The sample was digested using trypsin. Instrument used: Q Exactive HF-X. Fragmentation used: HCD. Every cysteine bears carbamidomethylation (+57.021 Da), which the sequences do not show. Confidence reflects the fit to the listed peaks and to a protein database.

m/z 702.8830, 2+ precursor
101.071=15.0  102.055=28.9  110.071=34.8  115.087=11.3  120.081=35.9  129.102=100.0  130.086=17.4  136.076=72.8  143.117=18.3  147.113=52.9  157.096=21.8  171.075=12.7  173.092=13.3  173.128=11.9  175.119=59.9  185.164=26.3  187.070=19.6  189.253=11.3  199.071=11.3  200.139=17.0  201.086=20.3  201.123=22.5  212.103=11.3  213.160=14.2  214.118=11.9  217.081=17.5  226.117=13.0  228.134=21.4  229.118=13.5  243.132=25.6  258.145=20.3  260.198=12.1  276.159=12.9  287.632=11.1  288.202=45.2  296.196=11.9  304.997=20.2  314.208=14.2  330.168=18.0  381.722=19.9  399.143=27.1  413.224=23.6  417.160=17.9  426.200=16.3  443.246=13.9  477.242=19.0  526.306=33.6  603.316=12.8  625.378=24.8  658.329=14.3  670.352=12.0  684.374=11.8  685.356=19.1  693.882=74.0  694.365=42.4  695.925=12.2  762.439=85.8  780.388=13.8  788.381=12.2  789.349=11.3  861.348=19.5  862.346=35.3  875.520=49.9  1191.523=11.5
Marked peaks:
mz,ion
102.055,a1
110.071,H immonium
173.092,a2
175.119,y1
201.086,b2
330.168,int. SEL
381.722,y6++
413.224,y3
417.160,b4
443.246,int. SELL
526.306,y4
625.378,y5
693.882,parent-H2O++
694.365,parent-NH3++
762.439,y6
780.388,b7
875.520,y7
Top hit: EASELLHVLHTR
Estimated confidence: 99%
Alternatives: none close
Modified residues: none
Chemical formula: C61H101N19O19
Cleavages seen: 8 of 11
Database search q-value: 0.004